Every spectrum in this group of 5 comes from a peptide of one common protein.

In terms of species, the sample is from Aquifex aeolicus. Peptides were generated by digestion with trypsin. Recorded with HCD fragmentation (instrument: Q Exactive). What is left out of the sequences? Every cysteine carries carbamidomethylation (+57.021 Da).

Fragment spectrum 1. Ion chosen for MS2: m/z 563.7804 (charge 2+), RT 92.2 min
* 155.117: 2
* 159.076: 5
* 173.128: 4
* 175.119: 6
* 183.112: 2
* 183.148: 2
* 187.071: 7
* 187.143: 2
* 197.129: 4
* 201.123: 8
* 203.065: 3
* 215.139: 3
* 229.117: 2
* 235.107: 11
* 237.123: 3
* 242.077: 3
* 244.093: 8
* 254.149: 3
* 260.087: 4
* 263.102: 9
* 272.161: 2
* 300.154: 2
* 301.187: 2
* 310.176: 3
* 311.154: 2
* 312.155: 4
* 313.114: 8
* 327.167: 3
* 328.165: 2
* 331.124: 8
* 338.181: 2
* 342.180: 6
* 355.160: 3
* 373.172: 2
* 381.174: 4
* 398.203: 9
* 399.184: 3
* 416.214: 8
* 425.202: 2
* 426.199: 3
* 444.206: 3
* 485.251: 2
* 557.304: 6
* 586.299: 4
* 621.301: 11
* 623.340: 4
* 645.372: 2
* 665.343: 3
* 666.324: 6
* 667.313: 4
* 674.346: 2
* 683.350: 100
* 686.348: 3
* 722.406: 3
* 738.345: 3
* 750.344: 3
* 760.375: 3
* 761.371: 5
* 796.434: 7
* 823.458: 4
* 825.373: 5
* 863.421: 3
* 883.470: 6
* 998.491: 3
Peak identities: y_1 +R at 175.119, y_2 +Y at 338.181, y_3 +F at 485.251, y_4 +T at 586.299, y_5 +P at 683.350, y_5(2+) at 342.180, y_6 +L at 796.434, y_7 +S at 883.470, y_8 +D at 998.491, b_3 +AGD at 244.093, b_4 +S at 331.124, b_5 +L at 444.206, y_5-H2O at 665.343, y_5-NH3 at 666.324, b_4-H2O at 313.114, b_5-H2O at 426.199, a_5 at 416.214, internal SL-CO at 173.128, internal SL-H2O at 183.112, internal SL at 201.123, internal DS at 203.065, internal GDS-H2O at 242.077, internal GDS at 260.087, internal GDSL at 373.172
Match: AGDSLPTFYR
ID confidence: 0.99

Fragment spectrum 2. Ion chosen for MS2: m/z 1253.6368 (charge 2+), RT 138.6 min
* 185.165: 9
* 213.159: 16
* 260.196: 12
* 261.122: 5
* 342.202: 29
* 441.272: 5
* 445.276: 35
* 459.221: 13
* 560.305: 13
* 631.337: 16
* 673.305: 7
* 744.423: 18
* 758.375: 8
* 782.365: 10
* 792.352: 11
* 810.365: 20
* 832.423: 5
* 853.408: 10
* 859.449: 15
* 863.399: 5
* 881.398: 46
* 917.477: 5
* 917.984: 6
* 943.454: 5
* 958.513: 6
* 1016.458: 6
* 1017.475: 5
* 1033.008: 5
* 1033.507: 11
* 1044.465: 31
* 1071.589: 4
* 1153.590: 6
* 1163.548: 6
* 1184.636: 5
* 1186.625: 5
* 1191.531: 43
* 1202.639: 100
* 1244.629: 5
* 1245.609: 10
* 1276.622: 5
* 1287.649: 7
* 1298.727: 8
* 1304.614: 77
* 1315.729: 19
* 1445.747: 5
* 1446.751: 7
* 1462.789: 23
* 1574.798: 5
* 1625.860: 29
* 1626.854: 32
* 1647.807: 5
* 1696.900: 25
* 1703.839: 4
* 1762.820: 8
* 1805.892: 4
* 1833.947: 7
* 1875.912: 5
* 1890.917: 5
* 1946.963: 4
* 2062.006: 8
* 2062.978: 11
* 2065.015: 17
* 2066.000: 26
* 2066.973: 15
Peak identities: y_2 +LK at 260.196, y_4 +GQ at 445.276, y_5 +D at 560.305, y_6 +A at 631.337, y_7 +I at 744.423, y_8 +D at 859.449, y_9 +V at 958.513, y_11 +PF at 1202.639, y_12 +I at 1315.729, y_13 +F at 1462.789, y_14 +Y at 1625.860, y_15 +A at 1696.900, y_16 +H at 1833.947, y_16(2+) at 917.477, y_20(2+) at 1153.590, b_6 at 673.305, b_7 +H at 810.365, b_8 +A at 881.398, b_9 +Y at 1044.465, b_10 +F at 1191.531, b_11 +I at 1304.614, b_14 +PFV at 1647.807, b_15 +D at 1762.820, b_16 +I at 1875.912, b_17 +A at 1946.963, b_18 +D at 2062.006, y_11-H2O at 1184.636, y_13-NH3 at 1445.747, b_7-H2O at 792.352, b_8-H2O at 863.399, a_7 at 782.365, a_8 at 853.408, a_11 at 1276.622, precursor-H2O(2+) at 1244.629, internal PFVD at 459.221, y_16(2+) iso1 at 917.984, y_13-NH3 iso1 at 1446.751, y_14 iso1 at 1626.854
Match: AELEETHAYFIPFVDIADGQLK
ID confidence: 0.90

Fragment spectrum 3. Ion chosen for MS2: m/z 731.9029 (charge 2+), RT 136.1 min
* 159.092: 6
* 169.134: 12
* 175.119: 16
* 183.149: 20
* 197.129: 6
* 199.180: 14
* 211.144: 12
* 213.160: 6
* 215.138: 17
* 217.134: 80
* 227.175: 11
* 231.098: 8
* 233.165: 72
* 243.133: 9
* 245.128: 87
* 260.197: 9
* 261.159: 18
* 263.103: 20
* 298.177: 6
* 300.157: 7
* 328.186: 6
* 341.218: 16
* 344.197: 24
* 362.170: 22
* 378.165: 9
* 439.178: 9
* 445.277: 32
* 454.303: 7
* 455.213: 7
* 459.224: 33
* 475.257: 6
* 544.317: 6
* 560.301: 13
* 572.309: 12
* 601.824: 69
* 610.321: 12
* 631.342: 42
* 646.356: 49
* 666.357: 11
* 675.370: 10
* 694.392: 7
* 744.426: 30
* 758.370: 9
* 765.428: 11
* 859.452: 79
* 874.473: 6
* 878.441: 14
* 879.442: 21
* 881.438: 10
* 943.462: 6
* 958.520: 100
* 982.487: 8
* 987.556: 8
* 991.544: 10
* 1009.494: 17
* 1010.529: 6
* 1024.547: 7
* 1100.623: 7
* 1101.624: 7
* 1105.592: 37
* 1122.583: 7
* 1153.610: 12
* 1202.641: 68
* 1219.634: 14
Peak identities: y_2 +LK at 260.197, y_4 +GQ at 445.277, y_5 +D at 560.301, y_6 +A at 631.342, y_7 +I at 744.426, y_8 +D at 859.452, y_9 +V at 958.520, y_10 +F at 1105.592, y_11 +P at 1202.641, y_11(2+) at 601.824, b_2 +FI at 261.159, a_2 at 233.165, internal IP-CO at 183.149, internal IP at 211.144, internal PF-CO at 217.134, internal PF at 245.128, internal DIA at 300.157, internal VDI at 328.186, internal PFV at 344.197, internal FVD at 362.170, internal PFVD at 459.224, internal FVDI at 475.257, internal PFVDI at 572.309
Match: FIPFVDIADGQLK
ID confidence: 0.99

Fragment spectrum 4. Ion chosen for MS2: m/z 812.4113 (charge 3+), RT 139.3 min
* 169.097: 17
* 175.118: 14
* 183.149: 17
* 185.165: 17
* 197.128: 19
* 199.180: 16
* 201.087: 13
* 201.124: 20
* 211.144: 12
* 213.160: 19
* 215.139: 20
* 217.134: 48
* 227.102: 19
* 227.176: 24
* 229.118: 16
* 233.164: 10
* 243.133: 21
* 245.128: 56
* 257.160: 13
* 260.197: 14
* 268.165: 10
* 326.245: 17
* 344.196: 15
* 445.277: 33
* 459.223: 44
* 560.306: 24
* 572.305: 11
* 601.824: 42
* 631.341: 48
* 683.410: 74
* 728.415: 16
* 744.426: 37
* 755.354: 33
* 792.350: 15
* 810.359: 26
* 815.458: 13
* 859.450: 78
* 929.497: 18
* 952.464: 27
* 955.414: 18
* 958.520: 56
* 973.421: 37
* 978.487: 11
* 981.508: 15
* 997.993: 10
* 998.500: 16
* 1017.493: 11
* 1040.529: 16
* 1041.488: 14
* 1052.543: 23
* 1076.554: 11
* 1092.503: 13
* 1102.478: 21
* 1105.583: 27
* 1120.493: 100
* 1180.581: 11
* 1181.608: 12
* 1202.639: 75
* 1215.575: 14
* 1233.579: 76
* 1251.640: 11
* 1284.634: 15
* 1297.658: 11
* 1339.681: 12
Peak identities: y_2 +LK at 260.197, y_4 +GQ at 445.277, y_5 +D at 560.306, y_6 +A at 631.341, y_7 +I at 744.426, y_8 +D at 859.450, y_9 +V at 958.520, y_10 +F at 1105.583, y_11 +P at 1202.639, y_11(2+) at 601.824, b_2 +EL at 243.133, b_7 at 810.359, b_8 +Y at 973.421, b_9 +F at 1120.493, b_10 +I at 1233.579, b_7-H2O at 792.350, b_8-H2O at 955.414, b_9-H2O at 1102.478, b_10-H2O at 1215.575, a_2 at 215.139, a_9 at 1092.503, internal IP-CO at 183.149, internal DI-CO at 201.124, internal IP at 211.144, internal PF-CO at 217.134, internal DI at 229.118, internal PF at 245.128, internal PFV at 344.196, internal PFVD at 459.223, internal PFVDI at 572.305
Match: ELEETHAYFIPFVDIADGQLK
ID confidence: 0.99

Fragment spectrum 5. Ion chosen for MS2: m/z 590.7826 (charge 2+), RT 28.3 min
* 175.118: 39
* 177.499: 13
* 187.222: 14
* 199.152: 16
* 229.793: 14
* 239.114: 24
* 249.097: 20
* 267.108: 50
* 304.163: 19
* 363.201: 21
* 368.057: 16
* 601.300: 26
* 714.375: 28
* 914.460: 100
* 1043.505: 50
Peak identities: y_1 +R at 175.118, y_2 +E at 304.163, y_5 +APE at 601.300, y_6 +L at 714.375, y_8 +AE at 914.460, y_9 +E at 1043.505, b_2 +HE at 267.108, b_2-H2O at 249.097, a_2 at 239.114
Match: HEAELAPEER
ID confidence: 0.99

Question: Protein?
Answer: Ribosome hibernation promoting factor (hpf, O67537).

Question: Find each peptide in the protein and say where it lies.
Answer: AGDSLPTFYR (75-84), HEAELAPEER (145-154), AELEETHAYFIPFVDIADGQLK (177-198), ELEETHAYFIPFVDIADGQLK (178-198), FIPFVDIADGQLK (186-198).

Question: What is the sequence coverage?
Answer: Together they cover 42 out of 218 residues (19%).